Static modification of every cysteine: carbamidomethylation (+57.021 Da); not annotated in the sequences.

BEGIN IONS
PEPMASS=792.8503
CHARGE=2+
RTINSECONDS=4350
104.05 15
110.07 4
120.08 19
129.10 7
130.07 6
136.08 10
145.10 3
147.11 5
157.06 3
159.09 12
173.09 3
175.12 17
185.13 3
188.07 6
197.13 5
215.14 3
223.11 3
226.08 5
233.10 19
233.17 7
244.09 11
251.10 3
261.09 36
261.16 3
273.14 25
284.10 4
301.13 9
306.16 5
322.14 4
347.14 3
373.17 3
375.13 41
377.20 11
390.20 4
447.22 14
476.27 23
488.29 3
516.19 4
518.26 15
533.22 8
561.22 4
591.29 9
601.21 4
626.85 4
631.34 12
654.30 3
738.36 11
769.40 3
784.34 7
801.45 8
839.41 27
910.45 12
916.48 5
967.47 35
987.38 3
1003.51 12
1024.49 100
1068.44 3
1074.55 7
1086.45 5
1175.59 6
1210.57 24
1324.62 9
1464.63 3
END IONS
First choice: MENWGGATFDVAMR (0.99)
Modifications: none
Elemental formula: C68H101N19O21S2
Precursor error: -0.0 ppm
Explained intensity: 73%
Cleavages seen: 12 of 13
Source protein: Pyruvate carboxylase, mitochondrial (PC, P11498)
Species: Homo sapiens
Neutral mass: 1583.686 Da
Order taken from the database: M1-E2
Assignments: [(175.12, "y1"), (306.16, "y2"), (377.20, "y3"), (476.27, "y4"), (591.29, "y5"), (738.36, "y6"), (839.41, "y7"), (910.45, "y8"), (967.47, "y9"), (1024.49, "y10"), (1210.57, "y11"), (1324.62, "y12"), (261.09, "b2"), (375.13, "b3"), (561.22, "b4"), (654.30, "y12-NH3^2+"), (601.21, "b5-NH3"), (233.10, "a2"), (347.14, "a3"), (533.22, "a4"), (784.34, "precursor-NH3^2+"), (145.10, "internal AT-CO"), (173.09, "internal AT"), (226.08, "internal EN-H2O"), (244.09, "internal EN"), (273.14, "internal NW-CO"), (301.13, "internal NW"), (104.05, "immonium M"), (120.08, "immonium F"), (159.09, "immonium W")]

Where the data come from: Species of origin: Homo sapiens. Spectra were acquired by HCD fragmentation.